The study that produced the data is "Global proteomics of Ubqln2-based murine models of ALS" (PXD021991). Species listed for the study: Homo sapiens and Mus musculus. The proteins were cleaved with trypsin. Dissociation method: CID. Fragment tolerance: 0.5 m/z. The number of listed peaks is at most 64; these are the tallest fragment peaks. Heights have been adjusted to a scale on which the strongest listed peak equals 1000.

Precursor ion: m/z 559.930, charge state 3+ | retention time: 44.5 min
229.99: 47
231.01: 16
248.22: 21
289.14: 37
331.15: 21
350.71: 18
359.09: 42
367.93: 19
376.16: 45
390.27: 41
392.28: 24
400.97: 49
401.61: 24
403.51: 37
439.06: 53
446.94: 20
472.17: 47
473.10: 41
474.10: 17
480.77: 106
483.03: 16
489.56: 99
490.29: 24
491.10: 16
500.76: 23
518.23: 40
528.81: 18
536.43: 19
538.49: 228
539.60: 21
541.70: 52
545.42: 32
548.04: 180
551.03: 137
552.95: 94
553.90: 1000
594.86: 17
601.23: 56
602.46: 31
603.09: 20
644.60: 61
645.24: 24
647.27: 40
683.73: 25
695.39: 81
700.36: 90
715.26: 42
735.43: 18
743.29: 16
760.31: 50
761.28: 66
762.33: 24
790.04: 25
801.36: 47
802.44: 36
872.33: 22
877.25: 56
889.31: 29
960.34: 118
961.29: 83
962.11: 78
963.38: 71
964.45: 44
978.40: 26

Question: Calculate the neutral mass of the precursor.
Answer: Multiplying (m/z − 1.00728) by 3 gives a neutral mass of 1676.768 Da.

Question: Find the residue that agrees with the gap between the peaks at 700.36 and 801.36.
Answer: With a residue mass of 101.05, threonine (T) matches the gap of 101.00.

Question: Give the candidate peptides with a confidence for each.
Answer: [TMT6plex]-EM[Oxidation]NDAATFYTNR
Conf.: 99%

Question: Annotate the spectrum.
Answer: 553.90 prec-H2O³⁺, 960.34 b7-H2O, 480.77 b7-H2O²⁺, 489.56 b7²⁺, 552.95 y4, 700.36 y5, 961.29 b7-H2O iso1, 695.39 b10²⁺, 877.25 b6, 472.17 y8²⁺, 801.36 y6, 359.09 b1, 390.27 y3, 289.14 y2, 978.40 b7, 872.33 y7, 331.15 a1

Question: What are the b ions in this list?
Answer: b1, b6, b7 and b10.